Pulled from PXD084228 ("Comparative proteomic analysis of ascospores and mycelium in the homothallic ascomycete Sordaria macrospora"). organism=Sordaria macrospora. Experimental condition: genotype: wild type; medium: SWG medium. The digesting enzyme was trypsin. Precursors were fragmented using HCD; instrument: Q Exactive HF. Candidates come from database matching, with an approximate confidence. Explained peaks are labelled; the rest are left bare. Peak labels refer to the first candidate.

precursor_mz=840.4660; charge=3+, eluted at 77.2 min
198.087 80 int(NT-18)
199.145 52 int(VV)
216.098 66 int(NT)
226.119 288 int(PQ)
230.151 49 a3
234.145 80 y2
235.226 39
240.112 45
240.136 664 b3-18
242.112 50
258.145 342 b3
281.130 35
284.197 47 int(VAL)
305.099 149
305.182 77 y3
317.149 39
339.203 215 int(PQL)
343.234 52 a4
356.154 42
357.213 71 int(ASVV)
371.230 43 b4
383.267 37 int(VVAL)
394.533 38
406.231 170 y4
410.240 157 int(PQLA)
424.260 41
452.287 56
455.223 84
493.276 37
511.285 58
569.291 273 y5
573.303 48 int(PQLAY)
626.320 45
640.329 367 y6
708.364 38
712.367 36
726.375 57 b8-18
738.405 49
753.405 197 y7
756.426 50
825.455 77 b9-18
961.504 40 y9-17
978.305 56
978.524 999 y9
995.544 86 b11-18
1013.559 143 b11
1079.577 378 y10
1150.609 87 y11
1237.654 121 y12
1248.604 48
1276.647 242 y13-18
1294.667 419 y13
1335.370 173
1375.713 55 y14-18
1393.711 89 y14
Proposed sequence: GSIINTASVVALVGSATPQLAYTASK 99%
Mods: none
Molecular formula: C111H187N29O37
Theoretical neutral mass: 2518.3643 Da
Precursor mass error: +4.7 ppm
Cleavages seen: 15 of 25
Order not shown by the fragments: G1-I3, N5-A11, P18-Q19, S25-K26